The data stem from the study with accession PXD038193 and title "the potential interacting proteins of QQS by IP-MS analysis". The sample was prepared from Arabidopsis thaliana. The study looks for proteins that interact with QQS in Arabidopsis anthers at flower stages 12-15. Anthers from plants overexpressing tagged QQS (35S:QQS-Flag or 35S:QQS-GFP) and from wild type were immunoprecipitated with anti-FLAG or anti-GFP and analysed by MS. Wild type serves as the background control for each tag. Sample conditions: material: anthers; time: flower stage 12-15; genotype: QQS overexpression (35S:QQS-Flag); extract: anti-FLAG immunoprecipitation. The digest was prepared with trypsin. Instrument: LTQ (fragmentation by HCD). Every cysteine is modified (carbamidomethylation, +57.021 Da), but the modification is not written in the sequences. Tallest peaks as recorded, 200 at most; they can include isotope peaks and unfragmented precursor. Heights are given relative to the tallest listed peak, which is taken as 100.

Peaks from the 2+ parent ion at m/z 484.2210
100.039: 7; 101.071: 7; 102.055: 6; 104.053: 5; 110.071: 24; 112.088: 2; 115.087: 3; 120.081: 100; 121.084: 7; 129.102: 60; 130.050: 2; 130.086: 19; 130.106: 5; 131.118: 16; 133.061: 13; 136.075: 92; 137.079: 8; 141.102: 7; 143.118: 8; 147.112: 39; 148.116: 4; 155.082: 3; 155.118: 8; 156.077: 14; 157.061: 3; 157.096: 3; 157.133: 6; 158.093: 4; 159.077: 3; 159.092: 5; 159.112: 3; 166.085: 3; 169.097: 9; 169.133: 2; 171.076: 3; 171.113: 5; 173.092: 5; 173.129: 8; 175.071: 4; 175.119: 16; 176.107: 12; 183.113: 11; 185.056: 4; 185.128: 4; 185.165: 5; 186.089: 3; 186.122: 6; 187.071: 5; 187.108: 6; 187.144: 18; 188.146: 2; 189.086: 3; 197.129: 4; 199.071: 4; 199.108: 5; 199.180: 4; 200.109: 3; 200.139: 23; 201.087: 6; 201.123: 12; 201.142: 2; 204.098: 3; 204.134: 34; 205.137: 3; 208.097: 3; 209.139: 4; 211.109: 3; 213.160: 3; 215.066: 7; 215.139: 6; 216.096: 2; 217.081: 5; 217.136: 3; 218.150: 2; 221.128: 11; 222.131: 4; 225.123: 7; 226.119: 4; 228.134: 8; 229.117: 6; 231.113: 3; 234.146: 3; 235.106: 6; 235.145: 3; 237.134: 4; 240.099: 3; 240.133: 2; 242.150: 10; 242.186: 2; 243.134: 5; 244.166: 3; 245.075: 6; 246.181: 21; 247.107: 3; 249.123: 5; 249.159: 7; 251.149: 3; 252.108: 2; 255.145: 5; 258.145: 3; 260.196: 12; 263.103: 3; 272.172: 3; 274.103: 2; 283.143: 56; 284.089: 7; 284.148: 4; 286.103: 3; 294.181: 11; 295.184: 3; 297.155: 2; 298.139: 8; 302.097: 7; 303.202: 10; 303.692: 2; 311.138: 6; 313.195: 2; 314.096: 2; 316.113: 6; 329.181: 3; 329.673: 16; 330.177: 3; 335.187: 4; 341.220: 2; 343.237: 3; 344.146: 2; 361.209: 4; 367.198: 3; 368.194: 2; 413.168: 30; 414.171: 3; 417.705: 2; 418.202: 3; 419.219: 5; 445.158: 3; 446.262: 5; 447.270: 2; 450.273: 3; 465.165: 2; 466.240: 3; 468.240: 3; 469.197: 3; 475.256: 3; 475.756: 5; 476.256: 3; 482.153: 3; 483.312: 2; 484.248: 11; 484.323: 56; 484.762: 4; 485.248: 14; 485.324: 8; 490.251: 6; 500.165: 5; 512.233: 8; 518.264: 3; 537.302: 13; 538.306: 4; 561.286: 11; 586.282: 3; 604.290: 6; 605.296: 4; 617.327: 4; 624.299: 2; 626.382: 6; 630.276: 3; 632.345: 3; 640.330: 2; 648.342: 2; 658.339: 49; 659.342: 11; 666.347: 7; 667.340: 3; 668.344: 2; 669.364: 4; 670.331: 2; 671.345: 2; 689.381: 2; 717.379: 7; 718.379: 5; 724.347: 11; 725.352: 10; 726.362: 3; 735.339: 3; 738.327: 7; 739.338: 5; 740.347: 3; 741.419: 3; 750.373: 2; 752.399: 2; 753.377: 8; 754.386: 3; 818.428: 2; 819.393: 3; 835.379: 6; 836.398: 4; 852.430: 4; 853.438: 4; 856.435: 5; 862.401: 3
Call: [Acetyl]-GDSESFVGK (high)
Precursor neutral mass: 966.427 Da
Peak annotations:
m/z 147.11: y1
m/z 204.13: y2
m/z 303.20: y3
m/z 450.27: y4
m/z 537.30: y5
m/z 666.35: y6
m/z 753.38: y7
m/z 100.04: b1
m/z 215.07: b2
m/z 302.10: b3
m/z 129.10: y1-H2O
m/z 130.09: y1-NH3
m/z 186.12: y2-H2O
m/z 187.11: y2-NH3
m/z 284.09: b3-H2O
m/z 500.17: b5-H2O
m/z 187.07: a2
m/z 274.10: a3
m/z 102.06: imm(E)
m/z 120.08: imm(F)
m/z 121.08: imm(F) M+1
m/z 130.11: y1-H2O M+1
m/z 148.12: y1 M+1
m/z 205.14: y2 M+1
m/z 538.31: y5 M+1
m/z 754.39: y7 M+1